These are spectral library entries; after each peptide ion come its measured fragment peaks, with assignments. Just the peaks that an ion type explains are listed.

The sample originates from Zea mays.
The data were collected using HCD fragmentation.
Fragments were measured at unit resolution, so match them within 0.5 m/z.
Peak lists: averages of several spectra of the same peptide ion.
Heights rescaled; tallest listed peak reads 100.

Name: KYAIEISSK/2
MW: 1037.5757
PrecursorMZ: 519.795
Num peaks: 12
129.14 100 y1-H2O
234.11 11 y2
292.08 7 b2
365.16 3 y7-H2O 2+
476.19 4 b4
563.25 14 y5
676.33 15 y6
677.28 6 y6 13C
747.35 40 y7
748.35 16 y7 13C
910.44 34 y8
911.40 19 y8 13C
Reliability: almost certain

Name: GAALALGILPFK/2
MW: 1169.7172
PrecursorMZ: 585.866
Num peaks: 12
129.29 21 b2 or y1-H2O
356.23 16 a5
373.23 6 y3-H2O
384.28 18 b5
385.31 3 b5 13C
391.27 100 y3
649.52 2 b8-H2O
674.46 50 y6
787.58 37 y7
788.60 8 y7 13C
858.63 46 y8
971.74 10 y9
Reliability: almost certain

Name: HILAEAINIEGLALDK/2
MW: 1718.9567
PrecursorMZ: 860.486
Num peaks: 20
147.15 9 y1
223.02 100 a2
262.16 10 y2
336.13 84 a3
407.17 19 a4
428.12 11 y4-H2O
435.23 18 b4
446.11 14 y4
564.23 23 b5
565.25 10 b5 13C
616.34 22 y6
635.23 27 b6
745.38 16 y7
858.44 9 y8
972.42 28 y9
973.32 13 y9 13C
1085.64 18 y10
1156.55 19 y11
1285.59 46 y12
1286.62 20 y12 13C
Reliability: almost certain

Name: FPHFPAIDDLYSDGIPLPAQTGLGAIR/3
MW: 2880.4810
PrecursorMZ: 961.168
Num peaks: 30
175.17 5 y1
416.39 4 y4
492.59 32 y10 2+
586.48 7 y6
597.63 8 y12 2+
687.49 10 y7
688.53 3 y7 13C
788.66 4 b14 2+
810.56 3 b7
815.56 7 y8
816.55 4 y8 13C
886.68 6 y9
887.73 3 y9 13C
893.66 4 b16 2+
983.68 46 y10
984.67 22 y10 13C
1040.59 6 b9
1041.59 3 b9 13C
1096.73 3 y11
1153.62 9 b10
1154.62 5 b10 13C
1176.81 3 y12-NH3
1193.81 100 y12
1194.76 62 y12 13C
1316.69 4 b11
1317.80 3 b11 13C
1575.85 6 b14
1576.80 5 b14 13C
1688.87 5 b15
1689.88 5 b15 13C
Reliability: almost certain